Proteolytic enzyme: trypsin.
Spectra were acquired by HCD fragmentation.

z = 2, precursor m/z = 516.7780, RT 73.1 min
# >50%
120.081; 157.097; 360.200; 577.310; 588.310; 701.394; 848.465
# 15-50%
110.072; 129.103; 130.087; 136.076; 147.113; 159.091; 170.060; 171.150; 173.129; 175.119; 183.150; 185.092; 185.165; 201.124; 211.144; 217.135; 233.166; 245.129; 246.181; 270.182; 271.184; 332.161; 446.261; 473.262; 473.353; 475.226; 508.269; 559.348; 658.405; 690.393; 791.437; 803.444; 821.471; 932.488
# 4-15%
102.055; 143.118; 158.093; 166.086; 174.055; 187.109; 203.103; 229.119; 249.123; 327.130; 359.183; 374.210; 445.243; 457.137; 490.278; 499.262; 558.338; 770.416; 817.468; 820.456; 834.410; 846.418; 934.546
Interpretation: SPFLIDQGR
P(correct): 0.99
Calculated monoisotopic mass: 1031.5400 Da
Intensity explained: 46%
Bond coverage: 7 of 8
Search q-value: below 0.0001
Residues the ladder does not order: Q7-G8
Peak labels: 120.081 (immonium F); 701.394 (y6); 848.465 (y7); 588.310 (y5); 157.097 (a2); 360.200 (y3); 332.161 (b3); 185.092 (b2); 175.119 (y1); 475.226 (y4); 508.269 (precursor-NH3^2); 217.135 (internal-PF-CO); 201.124 (internal-ID-CO); 473.262 (y8^2); 245.129 (internal-PF); 158.093 (y1-NH3); 229.119 (internal-ID); 445.243 (b4)